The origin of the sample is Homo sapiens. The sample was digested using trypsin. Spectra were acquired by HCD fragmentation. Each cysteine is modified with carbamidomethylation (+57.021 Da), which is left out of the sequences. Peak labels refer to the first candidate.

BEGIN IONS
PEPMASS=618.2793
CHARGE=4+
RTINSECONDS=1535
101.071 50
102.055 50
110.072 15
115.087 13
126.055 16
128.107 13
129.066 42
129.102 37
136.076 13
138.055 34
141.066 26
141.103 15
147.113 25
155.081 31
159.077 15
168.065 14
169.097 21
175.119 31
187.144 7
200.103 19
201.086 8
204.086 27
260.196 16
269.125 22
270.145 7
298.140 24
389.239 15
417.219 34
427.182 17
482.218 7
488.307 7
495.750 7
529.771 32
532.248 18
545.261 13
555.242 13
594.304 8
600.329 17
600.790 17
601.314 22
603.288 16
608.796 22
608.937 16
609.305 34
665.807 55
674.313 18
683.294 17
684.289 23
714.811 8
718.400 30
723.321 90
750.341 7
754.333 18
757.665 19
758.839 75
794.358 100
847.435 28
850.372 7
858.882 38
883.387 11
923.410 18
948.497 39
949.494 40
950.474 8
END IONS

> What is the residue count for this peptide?
The peptide is 24 residues long.

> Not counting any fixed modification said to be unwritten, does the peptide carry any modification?
No, none.

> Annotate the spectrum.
[(794.358, "y14(2+)"), (723.321, "y12(2+)"), (758.839, "y13(2+)"), (665.807, "y11(2+)"), (101.071, "a2"), (102.055, "imm E"), (129.066, "b2"), (858.882, "y15(2+)"), (417.219, "y3"), (175.119, "y1"), (298.140, "PAE internal"), (608.796, "y10(2+)"), (169.097, "AP internal"), (757.665, "y21(3+)"), (200.103, "b3"), (532.248, "y4"), (754.333, "b9"), (674.313, "y6"), (683.294, "b8"), (427.182, "PAEE internal"), (603.288, "y5"), (141.103, "AP-CO internal"), (555.242, "PAEEGA internal"), (883.387, "b10"), (714.811, "y12-NH3(2+)"), (201.086, "AE internal"), (750.341, "y13-NH3(2+)"), (850.372, "y15-NH3(2+)")]

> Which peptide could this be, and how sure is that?
AGAPAEEGAEAADNQREEAADNQR (near certain, 99%)

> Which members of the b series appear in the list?
b2, b3, b8, b9 and b10.

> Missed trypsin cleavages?
Total missed: 1 (after R16).

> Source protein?
Coiled-coil domain-containing protein 8 (CCDC8, Q9H0W5), residues 345 to 368.